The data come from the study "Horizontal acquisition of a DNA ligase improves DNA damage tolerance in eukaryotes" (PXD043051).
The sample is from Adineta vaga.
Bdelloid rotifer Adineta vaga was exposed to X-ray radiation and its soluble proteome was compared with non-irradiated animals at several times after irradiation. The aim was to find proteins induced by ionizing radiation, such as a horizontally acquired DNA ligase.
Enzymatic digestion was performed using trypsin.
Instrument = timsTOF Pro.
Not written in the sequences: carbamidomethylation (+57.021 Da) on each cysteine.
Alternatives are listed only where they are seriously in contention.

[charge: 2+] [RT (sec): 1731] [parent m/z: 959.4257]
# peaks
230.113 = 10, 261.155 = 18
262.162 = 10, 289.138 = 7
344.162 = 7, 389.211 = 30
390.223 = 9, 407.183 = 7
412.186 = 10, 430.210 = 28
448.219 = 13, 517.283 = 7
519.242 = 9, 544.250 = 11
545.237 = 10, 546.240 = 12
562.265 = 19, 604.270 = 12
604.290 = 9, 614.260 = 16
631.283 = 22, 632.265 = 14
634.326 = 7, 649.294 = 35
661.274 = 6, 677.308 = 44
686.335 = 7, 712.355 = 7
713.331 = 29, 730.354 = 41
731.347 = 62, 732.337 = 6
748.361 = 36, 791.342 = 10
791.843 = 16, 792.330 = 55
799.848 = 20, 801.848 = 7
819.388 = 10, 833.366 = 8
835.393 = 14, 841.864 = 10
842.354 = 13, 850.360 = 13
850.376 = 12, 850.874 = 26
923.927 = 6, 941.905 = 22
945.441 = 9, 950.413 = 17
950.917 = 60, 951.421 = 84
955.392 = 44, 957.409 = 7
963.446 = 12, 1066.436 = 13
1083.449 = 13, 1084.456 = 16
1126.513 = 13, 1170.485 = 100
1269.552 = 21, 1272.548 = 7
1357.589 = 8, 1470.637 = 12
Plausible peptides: {"AFTQNSVSQYDCQQGGK": "very strong, 99%"}
Calculated mass: 1916.8323 Da
Precursor mass error: +2.4 ppm
Measured neutral mass: 1916.837 Da
Interpreted peaks: int TQ = 230.113; y3 = 261.155; y4 = 389.211; b4-H2O = 430.210; b4 = 448.219; b5-H2O = 544.250; b5-NH3 = 545.237; b5 = 562.265; b6-H2O = 631.283; b6-NH3 = 632.265; b6 = 649.294; y6 = 677.308; b7-H2O = 730.354; b7 = 748.361; y14-NH3²⁺ = 791.342; y14-NH3²⁺ M+1 = 791.843; y7 = 792.330; y14²⁺ = 799.848; b8 = 835.393; y15-NH3²⁺ = 841.864; y15²⁺ = 850.376; b9-H2O = 945.441; p-H2O²⁺ = 950.413; p-NH3²⁺ = 950.917; p-NH3²⁺ M+1 = 951.421; y8 = 955.392; b9 = 963.446; y9-NH3 = 1066.436; y9 = 1083.449; y9 M+1 = 1084.456; b10 = 1126.513; y10 = 1170.485; y11 = 1269.552; y13 = 1470.637